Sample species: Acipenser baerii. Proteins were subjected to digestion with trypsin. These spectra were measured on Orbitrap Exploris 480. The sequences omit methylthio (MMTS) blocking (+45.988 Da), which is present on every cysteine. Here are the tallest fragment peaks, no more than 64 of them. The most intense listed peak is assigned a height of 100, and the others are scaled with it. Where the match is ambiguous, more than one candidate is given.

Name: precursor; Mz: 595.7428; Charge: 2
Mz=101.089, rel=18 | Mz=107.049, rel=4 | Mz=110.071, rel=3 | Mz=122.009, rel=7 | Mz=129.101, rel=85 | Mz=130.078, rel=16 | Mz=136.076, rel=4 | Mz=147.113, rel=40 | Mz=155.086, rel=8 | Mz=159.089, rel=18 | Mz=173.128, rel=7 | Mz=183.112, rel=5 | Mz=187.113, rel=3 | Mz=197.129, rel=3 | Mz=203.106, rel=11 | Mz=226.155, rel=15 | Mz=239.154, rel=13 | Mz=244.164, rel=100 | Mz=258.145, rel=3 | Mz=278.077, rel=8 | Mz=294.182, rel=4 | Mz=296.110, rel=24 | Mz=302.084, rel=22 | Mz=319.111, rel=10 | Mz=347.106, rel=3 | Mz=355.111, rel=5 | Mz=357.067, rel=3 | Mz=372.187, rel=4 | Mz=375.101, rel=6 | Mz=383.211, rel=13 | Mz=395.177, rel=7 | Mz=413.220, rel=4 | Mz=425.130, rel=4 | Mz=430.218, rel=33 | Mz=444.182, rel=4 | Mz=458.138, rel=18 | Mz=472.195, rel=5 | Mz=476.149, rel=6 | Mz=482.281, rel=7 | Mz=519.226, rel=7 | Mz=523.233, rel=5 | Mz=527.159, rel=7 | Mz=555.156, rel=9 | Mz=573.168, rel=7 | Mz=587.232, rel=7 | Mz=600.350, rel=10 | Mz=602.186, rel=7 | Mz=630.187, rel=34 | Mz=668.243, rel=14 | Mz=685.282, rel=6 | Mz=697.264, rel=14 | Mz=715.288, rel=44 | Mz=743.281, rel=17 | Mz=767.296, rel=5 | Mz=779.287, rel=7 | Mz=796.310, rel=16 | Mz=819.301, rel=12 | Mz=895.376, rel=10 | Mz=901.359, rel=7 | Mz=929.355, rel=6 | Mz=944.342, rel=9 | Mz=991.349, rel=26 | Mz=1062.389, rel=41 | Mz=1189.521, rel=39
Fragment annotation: y1 +K at 147.113, y2 +C at 296.110, y3 +V at 395.177, y4 +Q at 523.233, y6 +FC at 819.301, y8 +GD at 991.349, y9 +A at 1062.389, b4 at 372.187, b7 +FCQ at 796.310, b8 +V at 895.376, y1-H2O at 129.101, b2-NH3 at 183.112, b7-NH3 at 779.287, p-NH3 2+ at 587.232, int FCQ at 425.130
Candidate peptides: {"KAGDFCQVCK": "99%"}
Elemental formula: C48H79N13O14S4; Error: -3.5 ppm; Matched intensity: 32%; Bond coverage: 7 of 9; Source protein: Pulmonary surfactant-associated protein B (EOD39_0877, A0A444UKV7); Residues whose order the peaks leave open: G3-D4, F5-C6